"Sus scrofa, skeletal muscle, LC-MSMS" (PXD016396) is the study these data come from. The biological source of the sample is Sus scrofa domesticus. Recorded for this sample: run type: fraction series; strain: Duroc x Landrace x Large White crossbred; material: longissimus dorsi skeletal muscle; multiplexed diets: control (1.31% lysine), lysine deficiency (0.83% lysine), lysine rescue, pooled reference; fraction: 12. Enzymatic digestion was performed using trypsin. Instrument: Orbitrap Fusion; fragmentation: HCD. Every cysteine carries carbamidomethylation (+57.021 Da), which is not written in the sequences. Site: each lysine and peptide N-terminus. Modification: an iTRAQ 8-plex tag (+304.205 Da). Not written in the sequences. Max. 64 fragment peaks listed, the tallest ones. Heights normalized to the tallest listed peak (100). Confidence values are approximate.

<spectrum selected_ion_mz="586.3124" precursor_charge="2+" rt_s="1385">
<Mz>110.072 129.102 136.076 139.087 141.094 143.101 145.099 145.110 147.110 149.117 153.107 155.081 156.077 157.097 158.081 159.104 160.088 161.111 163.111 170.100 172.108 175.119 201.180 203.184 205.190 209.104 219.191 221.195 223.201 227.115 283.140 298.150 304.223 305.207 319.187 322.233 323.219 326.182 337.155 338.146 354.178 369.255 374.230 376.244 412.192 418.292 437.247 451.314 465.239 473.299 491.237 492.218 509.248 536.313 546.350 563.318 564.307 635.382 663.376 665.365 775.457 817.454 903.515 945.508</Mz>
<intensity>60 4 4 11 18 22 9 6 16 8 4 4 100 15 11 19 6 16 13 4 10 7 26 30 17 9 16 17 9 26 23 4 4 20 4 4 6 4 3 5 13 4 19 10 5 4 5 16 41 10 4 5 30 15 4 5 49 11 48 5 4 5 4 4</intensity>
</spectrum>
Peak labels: 110.072 [Imm-H], 155.081 [internal PG], 156.077 [y1], 209.104 [y2-H2O], 227.115 [y2], 283.140 [internal PGQ], 338.146 [y3-NH3], 354.178 [internal PGQA], 412.192 [y4], 437.247 [a1], 465.239 [b1], 492.218 [y5-NH3], 509.248 [y5], 536.313 [a2], 564.307 [b2], 635.382 [a3], 663.376 [b3], 817.454 [b5], 945.508 [b6]
Peptide: CVVPGQAH (near certain)
Mods: only the fixed ones
Formula: C43[13C]7H82N15[15N]O14S
Precursor error: -1.7 ppm
Intensity explained: 50%
Cleavages seen: 7 of 7
Observed mass: 1170.610 Da
Termini: one end was not made by the enzyme
Order not fixed by the main ion series: none